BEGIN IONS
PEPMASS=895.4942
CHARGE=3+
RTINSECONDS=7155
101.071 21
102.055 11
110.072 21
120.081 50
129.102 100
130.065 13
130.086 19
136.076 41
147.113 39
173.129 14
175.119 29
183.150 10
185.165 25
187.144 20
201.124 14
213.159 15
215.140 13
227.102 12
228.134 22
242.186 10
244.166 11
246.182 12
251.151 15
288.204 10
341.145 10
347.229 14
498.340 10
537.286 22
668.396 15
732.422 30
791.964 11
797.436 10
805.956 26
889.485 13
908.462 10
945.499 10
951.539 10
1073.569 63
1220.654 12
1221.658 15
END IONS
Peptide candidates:
#1 KLSQERPGVLLNQFPC(cam)ENLLTVK via the M+1 peak | highly likely, 90%
Molecular formula: C119H199N33O35S
Peaks accounted for: 147.113 (y1); 246.182 (y2); 347.229 (y3); 1073.569 (y9); 537.286 (y9++); 1221.658 (y21++); 242.186 (b2); 668.396 (b12++); 732.422 (b13++); 805.956 (b14++); 129.102 (y1-H2O); 130.086 (y1-NH3); 797.436 (b14-NH3++); 889.485 (p-NH3+++); 173.129 (internal LS-CO); 185.165 (internal VL-CO); 187.144 (internal LT-CO); 201.124 (internal LS); 213.159 (internal VL); 215.140 (internal LT); 228.134 (internal LN); 101.071 (imm. Q); 102.055 (imm. E); 120.081 (imm. F)

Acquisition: The sample material stems from Homo sapiens. Digested with trypsin. Ion dissociation was performed by HCD.